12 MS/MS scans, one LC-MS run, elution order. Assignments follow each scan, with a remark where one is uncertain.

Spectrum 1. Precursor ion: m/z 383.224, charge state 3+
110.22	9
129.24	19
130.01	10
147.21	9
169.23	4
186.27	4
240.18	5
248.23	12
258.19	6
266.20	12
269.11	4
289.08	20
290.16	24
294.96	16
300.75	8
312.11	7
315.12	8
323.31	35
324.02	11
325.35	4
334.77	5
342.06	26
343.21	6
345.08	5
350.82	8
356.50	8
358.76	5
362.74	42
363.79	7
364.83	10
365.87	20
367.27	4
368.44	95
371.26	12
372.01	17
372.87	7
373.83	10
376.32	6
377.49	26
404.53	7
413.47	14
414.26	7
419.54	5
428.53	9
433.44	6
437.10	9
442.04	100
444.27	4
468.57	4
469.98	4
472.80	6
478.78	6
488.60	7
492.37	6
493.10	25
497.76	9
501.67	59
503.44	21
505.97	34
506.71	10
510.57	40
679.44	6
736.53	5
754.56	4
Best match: HKPPK(+57.02)VQEK (60%); or HK(+57.02)PPKVQEK (10%); or something unlisted (30%)
The site of the modification is ambiguous.
Peak labels for the first candidate: 147.21: y(1), 503.44: y(4), 442.04: y(7)++, 505.97: y(8)++, 266.20: b(2), 323.31: b(5)++, 437.10: b(7)++, 501.67: b(8)++, 258.19: y(2)-H2O, 248.23: b(2)-H2O, 377.49: parent-H2O+++, 110.22: H immonium

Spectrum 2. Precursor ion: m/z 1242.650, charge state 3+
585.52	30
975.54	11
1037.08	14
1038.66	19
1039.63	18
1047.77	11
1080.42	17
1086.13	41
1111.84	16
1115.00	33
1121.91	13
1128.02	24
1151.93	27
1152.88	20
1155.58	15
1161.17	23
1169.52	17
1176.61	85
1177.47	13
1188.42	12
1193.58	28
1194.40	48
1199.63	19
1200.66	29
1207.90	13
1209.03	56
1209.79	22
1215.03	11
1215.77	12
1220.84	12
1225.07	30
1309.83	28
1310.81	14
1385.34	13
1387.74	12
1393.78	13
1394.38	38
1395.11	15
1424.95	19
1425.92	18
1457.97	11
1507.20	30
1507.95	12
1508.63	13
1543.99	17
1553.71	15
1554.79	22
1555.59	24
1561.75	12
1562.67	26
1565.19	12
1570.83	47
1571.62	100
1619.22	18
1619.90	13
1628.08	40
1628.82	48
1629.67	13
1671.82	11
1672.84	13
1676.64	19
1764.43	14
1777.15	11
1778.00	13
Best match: VVANSPANADYQERFNPSVLKDSALSTHKPIEVK selected as M+1 (40%); or VVANSPANADYQERFN(+0.98)PSVLKDSALSTHKPIEVK (10%); or VVANSPAN(+0.98)ADYQERFNPSVLKDSALSTHKPIEVK (10%); or VVANSPANADYQ(+0.98)ERFNPSVLKDSALSTHKPIEVK (5%); or something unlisted (35%)
Peak labels for the first candidate: 585.52: y(5), 1038.66: y(9), 1151.93: y(10), 1309.83: y(12), 1424.95: y(13), 975.54: y(18)++, 1393.78: y(24)++, 1543.99: y(27)++, 1628.08: y(29)++, 1671.82: y(30)++, 1115.00: y(30)+++, 1176.61: y(32)+++, 1777.15: b(16), 1209.03: b(22)++, 1387.74: b(26)++, 1507.20: b(28)++, 1570.83: b(29)++, 1152.88: y(10) M+1, 1310.81: y(12) M+1, 1425.92: y(13) M+1, 1778.00: b(16) M+1

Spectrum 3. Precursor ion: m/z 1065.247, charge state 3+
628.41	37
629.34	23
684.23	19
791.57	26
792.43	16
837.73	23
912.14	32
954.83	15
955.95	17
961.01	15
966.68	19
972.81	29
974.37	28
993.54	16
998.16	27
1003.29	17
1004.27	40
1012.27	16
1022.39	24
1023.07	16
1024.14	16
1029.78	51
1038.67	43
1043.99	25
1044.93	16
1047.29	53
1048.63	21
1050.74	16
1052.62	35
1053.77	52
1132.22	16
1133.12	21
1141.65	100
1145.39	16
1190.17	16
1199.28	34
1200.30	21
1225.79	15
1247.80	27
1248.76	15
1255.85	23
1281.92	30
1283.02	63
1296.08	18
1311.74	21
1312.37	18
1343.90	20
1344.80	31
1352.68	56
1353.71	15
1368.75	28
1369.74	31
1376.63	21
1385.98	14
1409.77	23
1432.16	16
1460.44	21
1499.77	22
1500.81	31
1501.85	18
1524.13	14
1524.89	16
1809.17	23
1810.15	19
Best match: IAEQELLDASERVQLLHTQN(+0.98)TSLINTKK (45%); or IAEQELLDASERVQLLHTQ(+0.98)NTSLINTKK (20%); or IAEQELLDASERVQ(+0.98)LLHTQNTSLINTKK (10%); or IAEQELLDASERVQLLHTQNTSLIN(+0.98)TKK (10%); or something unlisted (15%)
The site of the modification is ambiguous.
Peak labels for the first candidate: 998.16: y(17)++, 1141.65: y(20)++, 1255.85: y(22)++, 1312.37: y(23)++, 1376.63: y(24)++, 961.01: y(25)+++, 684.23: b(6), 912.14: b(8), 1145.39: b(20)++, 1296.08: b(23)++, 1352.68: b(24)++, 1409.77: b(25)++, 1460.44: b(26)++, 1524.13: b(27)++, 1199.28: b(11) or y(21)++

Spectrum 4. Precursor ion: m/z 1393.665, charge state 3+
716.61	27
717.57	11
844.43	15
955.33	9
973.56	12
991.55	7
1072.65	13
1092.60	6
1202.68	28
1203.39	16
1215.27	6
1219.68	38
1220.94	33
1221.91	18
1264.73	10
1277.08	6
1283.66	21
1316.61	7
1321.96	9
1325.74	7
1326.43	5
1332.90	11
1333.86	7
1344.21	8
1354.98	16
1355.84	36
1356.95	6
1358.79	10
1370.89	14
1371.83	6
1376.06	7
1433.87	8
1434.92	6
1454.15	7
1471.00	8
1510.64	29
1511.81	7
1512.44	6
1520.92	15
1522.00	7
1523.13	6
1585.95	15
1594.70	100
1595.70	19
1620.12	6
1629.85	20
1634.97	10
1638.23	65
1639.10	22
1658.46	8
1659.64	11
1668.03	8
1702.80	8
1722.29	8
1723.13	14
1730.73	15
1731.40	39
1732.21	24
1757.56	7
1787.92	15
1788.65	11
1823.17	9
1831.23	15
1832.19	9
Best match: DSEWSLGESPAGGEEQDKQN(+0.98)ANSQLSTLFVEKPQTGSVK (25%); or DSEWSLGESPAGGEEQDKQNAN(+0.98)SQLSTLFVEKPQTGSVK (25%); or DSEWSLGESPAGGEEQDKQ(+0.98)NANSQLSTLFVEKPQTGSVK (15%); or DSEWSLGESPAGGEEQDKQNANSQ(+0.98)LSTLFVEKPQTGSVK (10%); or something unlisted (25%)
The site of the modification is ambiguous.
Peak labels for the first candidate: 716.61: y(7), 844.43: y(8), 973.56: y(9), 1072.65: y(10), 1219.68: y(11), 1332.90: y(12), 1433.87: y(13), 1520.92: y(14), 1203.39: y(22)++, 1454.15: y(26)++, 1510.64: y(28)++, 1594.70: y(30)++, 1638.23: y(31)++, 1092.60: y(31)+++, 1702.80: y(32)++, 1731.40: y(33)++, 1787.92: y(34)++, 1326.43: y(37)+++, 991.55: b(9), 1659.64: b(16), 1202.68: y(11)-NH3, 1585.95: y(30)-H2O++, 1264.73: b(24)-H2O++, 717.57: y(7) M+1, 1333.86: y(12) M+1, 1434.92: y(13) M+1, 1522.00: y(14) M+1

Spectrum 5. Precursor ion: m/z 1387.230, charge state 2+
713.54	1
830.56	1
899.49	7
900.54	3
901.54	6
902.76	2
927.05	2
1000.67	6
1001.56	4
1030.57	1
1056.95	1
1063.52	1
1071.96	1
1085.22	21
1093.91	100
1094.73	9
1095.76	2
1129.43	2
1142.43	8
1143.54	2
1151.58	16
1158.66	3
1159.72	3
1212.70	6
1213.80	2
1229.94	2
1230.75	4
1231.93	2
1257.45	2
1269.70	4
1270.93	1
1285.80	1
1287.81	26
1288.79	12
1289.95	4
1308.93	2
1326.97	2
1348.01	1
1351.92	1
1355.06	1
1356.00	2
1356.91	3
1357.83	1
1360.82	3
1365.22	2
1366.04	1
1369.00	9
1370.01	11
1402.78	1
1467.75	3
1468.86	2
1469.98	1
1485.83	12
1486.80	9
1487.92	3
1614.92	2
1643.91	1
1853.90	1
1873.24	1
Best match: LQTEN(+0.98)GELSRQLDEKEALISQLTR selected as M+1 (90%)
Peak labels: 830.56: y(7), 901.54: y(8), 1158.66: y(10), 1287.81: y(11), 1000.67: y(17)++, 1093.91: y(19)++, 1151.58: y(20)++, 1129.43: b(10), 1485.83: b(13), 1614.92: b(14), 1269.70: y(11)-H2O, 1467.75: b(13)-H2O, 1159.72: y(10) M+1, 1288.79: y(11) M+1, 1486.80: b(13) M+1

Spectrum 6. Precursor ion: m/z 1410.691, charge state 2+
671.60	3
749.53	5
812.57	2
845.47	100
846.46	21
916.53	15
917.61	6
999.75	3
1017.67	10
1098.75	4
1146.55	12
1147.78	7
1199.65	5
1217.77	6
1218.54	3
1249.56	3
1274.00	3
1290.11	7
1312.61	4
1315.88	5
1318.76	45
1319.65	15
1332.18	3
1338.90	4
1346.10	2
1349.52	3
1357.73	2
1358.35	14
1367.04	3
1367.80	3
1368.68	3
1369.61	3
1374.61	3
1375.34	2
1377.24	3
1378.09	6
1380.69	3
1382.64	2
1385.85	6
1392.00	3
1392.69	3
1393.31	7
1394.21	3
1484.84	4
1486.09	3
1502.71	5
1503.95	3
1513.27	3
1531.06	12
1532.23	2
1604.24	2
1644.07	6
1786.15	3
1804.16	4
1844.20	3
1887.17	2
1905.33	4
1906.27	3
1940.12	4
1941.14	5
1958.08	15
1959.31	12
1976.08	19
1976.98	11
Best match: ATN(+0.98)GSGQATSTAELLVTAETAPPNFSQR (70%); or ATNGSGQ(+0.98)ATSTAELLVTAETAPPNFSQR (5%); or something unlisted (25%)
The site of the modification is ambiguous.
Peak labels for the first candidate: 845.47: y(7), 916.53: y(8), 1017.67: y(9), 1146.55: y(10), 1217.77: y(11), 1318.76: y(12), 1531.06: y(14), 1644.07: y(15), 1844.20: y(17), 1375.34: y(27)++, 1502.71: b(16), 1804.16: b(19), 1976.08: b(21), 999.75: y(9)-H2O, 1199.65: y(11)-H2O, 1385.85: b(15)-H2O, 1484.84: b(16)-H2O, 1958.08: b(21)-H2O, 846.46: y(7) M+1, 917.61: y(8) M+1, 1319.65: y(12) M+1, 1532.23: y(14) M+1, 1976.98: b(21) M+1

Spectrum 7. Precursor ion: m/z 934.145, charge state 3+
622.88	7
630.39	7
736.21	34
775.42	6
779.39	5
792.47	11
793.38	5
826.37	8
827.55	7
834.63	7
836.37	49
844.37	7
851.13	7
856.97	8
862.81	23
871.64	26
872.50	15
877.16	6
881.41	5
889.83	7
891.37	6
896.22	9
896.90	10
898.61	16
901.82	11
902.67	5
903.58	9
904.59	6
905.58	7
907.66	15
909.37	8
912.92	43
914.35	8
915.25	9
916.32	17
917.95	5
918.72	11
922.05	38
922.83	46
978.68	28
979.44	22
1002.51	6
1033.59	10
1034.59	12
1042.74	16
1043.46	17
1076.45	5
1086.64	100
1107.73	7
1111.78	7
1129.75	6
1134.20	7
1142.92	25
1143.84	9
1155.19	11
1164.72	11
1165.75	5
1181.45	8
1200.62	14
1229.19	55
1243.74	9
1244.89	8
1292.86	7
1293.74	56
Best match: ITEGDLSQLTASIRAPSGN(+0.98)EEPC(+57.02)LLK (70%); or ITEGDLSQ(+0.98)LTASIRAPSGNEEPC(+57.02)LLK (10%); or something unlisted (20%)
The site of the modification is ambiguous.
Peak labels for the first candidate: 630.39: y(5), 736.21: y(13)++, 836.37: y(15)++, 922.83: y(17)++, 1086.64: y(20)++, 1142.92: y(21)++, 1200.62: y(22)++, 1229.19: y(23)++, 1293.74: y(24)++, 844.37: b(8), 826.37: b(8)-H2O, 1043.46: y(9)-NH3 or y(19)++

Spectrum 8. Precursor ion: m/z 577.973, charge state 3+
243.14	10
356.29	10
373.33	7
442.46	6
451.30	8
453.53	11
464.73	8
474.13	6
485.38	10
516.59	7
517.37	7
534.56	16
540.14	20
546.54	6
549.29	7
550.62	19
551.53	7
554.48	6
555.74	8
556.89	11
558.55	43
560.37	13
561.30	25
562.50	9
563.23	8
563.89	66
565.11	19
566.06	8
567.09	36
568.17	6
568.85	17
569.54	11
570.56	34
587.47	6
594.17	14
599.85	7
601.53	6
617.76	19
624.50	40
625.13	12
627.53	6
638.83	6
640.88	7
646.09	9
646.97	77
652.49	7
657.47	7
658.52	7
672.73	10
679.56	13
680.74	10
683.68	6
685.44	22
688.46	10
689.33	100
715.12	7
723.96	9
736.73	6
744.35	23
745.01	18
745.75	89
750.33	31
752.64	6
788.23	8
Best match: (+43.01)-AQLEFNQIKAEIER (75%); or something unlisted (25%)
Peak labels: 546.54: y(4), 617.76: y(5), 624.50: y(10)++, 689.33: y(11)++, 356.29: b(3), 558.55: b(9)++, 594.17: b(10)++, 715.12: b(12)++, 745.75: y(6) or y(12)++

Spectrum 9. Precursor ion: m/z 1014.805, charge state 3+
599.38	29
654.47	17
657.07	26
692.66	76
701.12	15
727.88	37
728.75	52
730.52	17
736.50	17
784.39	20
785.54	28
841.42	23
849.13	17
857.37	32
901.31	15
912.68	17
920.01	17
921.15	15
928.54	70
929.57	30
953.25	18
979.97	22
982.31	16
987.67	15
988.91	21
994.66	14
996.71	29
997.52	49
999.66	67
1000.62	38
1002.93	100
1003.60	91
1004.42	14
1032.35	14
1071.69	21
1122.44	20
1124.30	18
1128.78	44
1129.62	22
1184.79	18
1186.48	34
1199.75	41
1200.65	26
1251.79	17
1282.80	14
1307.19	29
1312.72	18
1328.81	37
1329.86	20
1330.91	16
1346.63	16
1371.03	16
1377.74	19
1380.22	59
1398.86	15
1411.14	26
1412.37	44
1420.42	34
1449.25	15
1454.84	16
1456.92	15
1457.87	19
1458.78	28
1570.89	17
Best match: QVEQEK(+58.01)C(+57.02)ELQAALEEAEASLEHEEGK (35%); or QVEQEK(+58.01)C(+57.02)EIQAALEEAEASLEHEEGK (35%); or something unlisted (30%)
Leucine and isoleucine cannot be told apart here.
Peak labels for the first candidate: 599.38: y(5), 841.42: y(7), 928.54: y(8), 999.66: y(9), 1128.78: y(10), 1199.75: y(11), 1328.81: y(12), 1570.89: y(14), 857.37: y(16)++, 1122.44: y(20)++, 1420.42: b(24)++, 1071.69: b(8)-H2O, 1184.79: b(9)-H2O, 1312.72: b(10)-H2O, 1454.84: b(12)-H2O, 1457.87: y(13) or y(25)++, 929.57: y(8) M+1, 1000.62: y(9) M+1, 1129.62: y(10) M+1, 1200.65: y(11) M+1, 1329.86: y(12) M+1

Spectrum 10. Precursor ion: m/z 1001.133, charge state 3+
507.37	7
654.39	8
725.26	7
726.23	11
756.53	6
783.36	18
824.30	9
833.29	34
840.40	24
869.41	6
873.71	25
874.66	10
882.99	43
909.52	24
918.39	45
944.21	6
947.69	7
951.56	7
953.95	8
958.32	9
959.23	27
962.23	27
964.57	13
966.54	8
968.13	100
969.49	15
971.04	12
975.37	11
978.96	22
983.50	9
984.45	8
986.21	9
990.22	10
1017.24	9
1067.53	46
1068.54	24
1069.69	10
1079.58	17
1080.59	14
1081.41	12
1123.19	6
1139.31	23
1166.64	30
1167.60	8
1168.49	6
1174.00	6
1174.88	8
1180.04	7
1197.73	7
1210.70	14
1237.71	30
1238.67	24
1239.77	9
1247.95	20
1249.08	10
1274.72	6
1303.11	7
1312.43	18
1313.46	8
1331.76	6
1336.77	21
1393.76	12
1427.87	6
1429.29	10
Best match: TGNPSHIGSIDPN(+0.98)C(+57.02)DVVAVVQDAFEC(+57.02)AK (80%); or TGN(+0.98)PSHIGSIDPNC(+57.02)DVVAVVQDAFEC(+57.02)AK (10%)
The site of the modification is ambiguous.
Peak labels for the first candidate: 507.37: y(4), 654.39: y(5), 725.26: y(6), 840.40: y(7), 1067.53: y(9), 1166.64: y(10), 1237.71: y(11), 1336.77: y(12), 962.23: y(17)++, 964.57: b(10), 1079.58: b(11), 833.29: b(16)++, 882.99: b(17)++, 918.39: b(18)++, 968.13: b(19)++, 1174.88: b(23)++, 951.56: y(8)-NH3, 1274.72: b(13)-NH3, 909.52: b(18)-H2O++, 959.23: b(19)-H2O++, 1139.31: b(22)++ or y(21)-H2O++, 1068.54: y(9) M+1, 1080.59: b(11) M+1, 1167.60: y(10) M+1, 1238.67: y(11) M+1

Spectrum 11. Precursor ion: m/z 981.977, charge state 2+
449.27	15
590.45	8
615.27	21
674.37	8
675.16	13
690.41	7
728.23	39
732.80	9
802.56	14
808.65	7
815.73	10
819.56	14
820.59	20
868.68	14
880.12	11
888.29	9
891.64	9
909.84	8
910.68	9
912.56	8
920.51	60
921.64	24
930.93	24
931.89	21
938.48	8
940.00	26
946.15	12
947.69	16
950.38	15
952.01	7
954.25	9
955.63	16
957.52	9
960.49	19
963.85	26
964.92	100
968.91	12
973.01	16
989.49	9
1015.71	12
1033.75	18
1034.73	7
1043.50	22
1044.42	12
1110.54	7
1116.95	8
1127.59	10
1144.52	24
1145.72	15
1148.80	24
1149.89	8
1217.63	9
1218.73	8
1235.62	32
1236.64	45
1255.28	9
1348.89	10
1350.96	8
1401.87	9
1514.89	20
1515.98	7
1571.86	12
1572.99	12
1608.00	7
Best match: NLQ(+0.98)EEISDLTEQLGSTGK (45%); or N(+0.98)LQEEISDLTEQLGSTGK (45%)
The site of the modification is ambiguous.
Peak labels for the first candidate: 449.27: y(5), 690.41: y(7), 819.56: y(8), 920.51: y(9), 1235.62: y(12), 675.16: y(13)++, 868.68: y(16)++, 615.27: b(5), 728.23: b(6), 1043.50: b(9), 1144.52: b(10), 1514.89: b(13), 1571.86: b(14), 1217.63: y(12)-H2O, 912.56: b(8)-H2O, 1127.59: b(10)-NH3, 973.01: parent-H2O++, 921.64: y(9) M+1, 1044.42: b(9) M+1, 1218.73: y(12)-H2O M+1, 1515.98: b(13) M+1, 1572.99: b(14) M+1

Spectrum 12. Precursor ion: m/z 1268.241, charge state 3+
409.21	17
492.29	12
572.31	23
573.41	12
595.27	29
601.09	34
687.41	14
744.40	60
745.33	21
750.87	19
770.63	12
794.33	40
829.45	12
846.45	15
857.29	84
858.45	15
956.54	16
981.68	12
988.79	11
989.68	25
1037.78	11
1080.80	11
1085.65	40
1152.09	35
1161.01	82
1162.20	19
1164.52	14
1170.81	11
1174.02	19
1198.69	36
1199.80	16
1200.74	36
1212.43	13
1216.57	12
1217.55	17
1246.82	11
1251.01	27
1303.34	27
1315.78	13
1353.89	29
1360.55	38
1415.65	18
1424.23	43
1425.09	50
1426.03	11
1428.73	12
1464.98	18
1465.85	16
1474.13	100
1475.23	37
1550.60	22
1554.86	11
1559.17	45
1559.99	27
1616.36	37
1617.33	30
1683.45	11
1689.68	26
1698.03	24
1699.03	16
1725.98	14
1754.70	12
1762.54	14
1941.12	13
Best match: C(+57.02)HQ(-17.03)YDGLVELATIC(+57.02)ALC(+57.02)NDSALDYNEAKGVYEK (70%); or something unlisted (30%)
Peak labels: 595.27: y(5), 1037.78: y(9), 1200.74: y(10), 601.09: y(10)++, 1315.78: y(11), 1428.73: y(12), 988.79: y(17)++, 1080.80: y(19)++, 1161.01: y(20)++, 1217.55: y(21)++, 1303.34: y(23)++, 1424.23: y(25)++, 1474.13: y(26)++, 1559.17: y(28)++, 1616.36: y(29)++, 1698.03: y(30)++, 409.21: b(3), 572.31: b(4), 687.41: b(5), 744.40: b(6), 857.29: b(7), 956.54: b(8), 1085.65: b(9), 1198.69: b(10), 1464.98: y(26)-H2O++, 829.45: a(7), 794.33: y(7) or y(14)++, 745.33: b(6) M+1, 858.45: b(7) M+1, 1199.80: b(10) M+1

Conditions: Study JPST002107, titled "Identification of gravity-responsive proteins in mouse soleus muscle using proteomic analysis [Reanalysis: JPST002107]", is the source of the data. The sample analysed here came from Mus musculus. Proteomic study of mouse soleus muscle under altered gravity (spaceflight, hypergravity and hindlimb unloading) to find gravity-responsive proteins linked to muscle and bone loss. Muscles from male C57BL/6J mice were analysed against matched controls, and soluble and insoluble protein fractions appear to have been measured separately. The digesting enzyme was trypsin. Precursors were fragmented using CID; instrument: LTQ Orbitrap Elite. Fragment m/z values are accurate only to about 0.5.